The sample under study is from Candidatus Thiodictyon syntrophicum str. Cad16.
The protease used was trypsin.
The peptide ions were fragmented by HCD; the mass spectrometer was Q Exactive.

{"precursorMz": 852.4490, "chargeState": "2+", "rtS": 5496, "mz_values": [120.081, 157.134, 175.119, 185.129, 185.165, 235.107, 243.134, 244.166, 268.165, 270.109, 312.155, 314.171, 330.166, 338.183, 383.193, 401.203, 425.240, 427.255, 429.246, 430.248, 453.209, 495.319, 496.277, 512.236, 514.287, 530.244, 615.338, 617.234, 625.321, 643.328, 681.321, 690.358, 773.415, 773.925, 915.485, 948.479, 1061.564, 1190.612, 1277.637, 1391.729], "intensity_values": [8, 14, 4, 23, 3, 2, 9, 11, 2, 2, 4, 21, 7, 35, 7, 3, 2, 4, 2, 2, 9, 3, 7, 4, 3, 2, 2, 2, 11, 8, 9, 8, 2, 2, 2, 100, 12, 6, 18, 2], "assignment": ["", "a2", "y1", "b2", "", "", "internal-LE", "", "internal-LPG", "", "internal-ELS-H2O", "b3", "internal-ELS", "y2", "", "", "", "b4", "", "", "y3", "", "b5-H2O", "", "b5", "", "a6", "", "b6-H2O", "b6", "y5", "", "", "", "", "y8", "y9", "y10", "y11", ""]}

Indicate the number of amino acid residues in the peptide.
15 residues long.

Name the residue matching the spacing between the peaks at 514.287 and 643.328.
Observed difference: 129.041. Matching residue: glutamate (E). Residue mass: 129.043.

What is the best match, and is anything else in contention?
ALELSELPGIIDDYR [0.99]

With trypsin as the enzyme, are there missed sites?
Zero.

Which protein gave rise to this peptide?
Alkene reductase (THSYN_16485, A0A2K8U9W8), residues 148 to 162.